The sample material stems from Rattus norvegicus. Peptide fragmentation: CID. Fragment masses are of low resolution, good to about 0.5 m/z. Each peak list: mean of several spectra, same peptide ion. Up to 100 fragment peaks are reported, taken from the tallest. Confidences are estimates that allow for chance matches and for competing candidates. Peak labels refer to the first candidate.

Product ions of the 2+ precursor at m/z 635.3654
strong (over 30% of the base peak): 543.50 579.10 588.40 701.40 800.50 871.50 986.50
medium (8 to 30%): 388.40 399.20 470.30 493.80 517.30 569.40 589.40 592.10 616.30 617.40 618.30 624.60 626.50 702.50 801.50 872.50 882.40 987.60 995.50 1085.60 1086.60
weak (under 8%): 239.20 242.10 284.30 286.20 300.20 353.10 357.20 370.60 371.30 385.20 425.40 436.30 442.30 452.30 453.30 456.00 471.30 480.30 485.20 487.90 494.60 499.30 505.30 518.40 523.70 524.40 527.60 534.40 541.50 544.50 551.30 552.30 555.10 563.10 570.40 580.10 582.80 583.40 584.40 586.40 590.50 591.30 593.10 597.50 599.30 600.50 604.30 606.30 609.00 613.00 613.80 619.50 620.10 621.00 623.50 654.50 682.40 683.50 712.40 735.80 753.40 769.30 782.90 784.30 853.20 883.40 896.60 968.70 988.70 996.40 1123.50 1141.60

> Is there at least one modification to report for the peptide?
No, none to report.

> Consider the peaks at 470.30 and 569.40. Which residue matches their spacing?
Here the gap is 99.10, a match for valine (V) with its residue mass of 99.07.

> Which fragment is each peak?
388.40,y3
442.30,a5
452.30,b5-H2O
470.30,b5
471.30,b5 isotope
517.30,y4
518.40,y4 isotope
551.30,b6-H2O
569.40,b6
588.40,y5
589.40,y5 isotope
626.50,precursor-H2O²⁺
682.40,b7
701.40,y6
702.50,y6 isotope
753.40,b8
800.50,y7
801.50,y7 isotope
882.40,b9
883.40,b9 isotope
995.50,b10
996.40,b10 isotope
1123.50,b11

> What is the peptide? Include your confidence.
CGLVPVLAEIQK [0.85]; or CGLPVVLAEIQK [0.15]

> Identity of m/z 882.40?
m/z 882.40 is identified as b9, representing the first 9 residues (CGLVPVLAE), charge 1+.

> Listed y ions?
y3, y4, y5, y6 and y7.

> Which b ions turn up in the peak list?
b5, b6, b7, b8, b9, b10 and b11.